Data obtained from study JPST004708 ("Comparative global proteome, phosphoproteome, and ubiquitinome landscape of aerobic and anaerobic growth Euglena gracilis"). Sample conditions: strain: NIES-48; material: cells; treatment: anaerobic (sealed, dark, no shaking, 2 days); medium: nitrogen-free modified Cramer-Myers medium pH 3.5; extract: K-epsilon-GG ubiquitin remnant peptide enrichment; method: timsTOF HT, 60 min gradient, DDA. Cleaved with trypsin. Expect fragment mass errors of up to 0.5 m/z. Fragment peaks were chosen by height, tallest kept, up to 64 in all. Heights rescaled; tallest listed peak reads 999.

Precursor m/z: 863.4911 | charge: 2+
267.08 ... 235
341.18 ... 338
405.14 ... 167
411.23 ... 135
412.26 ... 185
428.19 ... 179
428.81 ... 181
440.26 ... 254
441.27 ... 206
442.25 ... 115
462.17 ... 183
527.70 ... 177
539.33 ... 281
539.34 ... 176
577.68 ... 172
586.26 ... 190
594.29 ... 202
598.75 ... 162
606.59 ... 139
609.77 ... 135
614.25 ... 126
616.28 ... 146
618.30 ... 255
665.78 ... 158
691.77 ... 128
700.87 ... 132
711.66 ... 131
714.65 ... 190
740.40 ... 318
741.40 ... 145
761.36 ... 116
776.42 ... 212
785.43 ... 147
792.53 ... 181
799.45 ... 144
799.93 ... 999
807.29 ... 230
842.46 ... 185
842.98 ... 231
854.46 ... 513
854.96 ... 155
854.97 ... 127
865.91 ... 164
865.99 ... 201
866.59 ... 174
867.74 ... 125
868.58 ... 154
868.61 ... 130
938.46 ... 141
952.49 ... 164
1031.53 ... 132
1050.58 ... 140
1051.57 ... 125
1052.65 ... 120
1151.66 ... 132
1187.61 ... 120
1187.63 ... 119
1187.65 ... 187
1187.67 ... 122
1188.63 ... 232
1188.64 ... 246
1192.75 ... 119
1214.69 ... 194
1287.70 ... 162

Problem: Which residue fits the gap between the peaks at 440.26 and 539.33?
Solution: The match is valine (V): gap 99.07, residue mass 99.07.

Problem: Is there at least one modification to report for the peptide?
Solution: No, nothing to report.

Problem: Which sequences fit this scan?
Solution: VGAVLVHLYRPWSTK
Probability: 98%
Other possibilities: none found

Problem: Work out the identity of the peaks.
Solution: [(618.30, "y5"), (1050.58, "y8"), (1187.65, "y9"), (785.43, "y13(2+)"), (440.26, "b5"), (539.33, "b6"), (952.49, "b9"), (740.40, "b13(2+)"), (1188.64, "b11-17"), (412.26, "a5"), (854.46, "prec-18(2+)")]

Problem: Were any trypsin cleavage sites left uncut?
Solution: The peptide contains none.

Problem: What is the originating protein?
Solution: Pyruvate dehydrogenase [NADP(+)], mitochondrial (PNO, Q94IN5), residues 361 to 375.

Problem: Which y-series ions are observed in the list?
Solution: y5, y8, y9 and y13.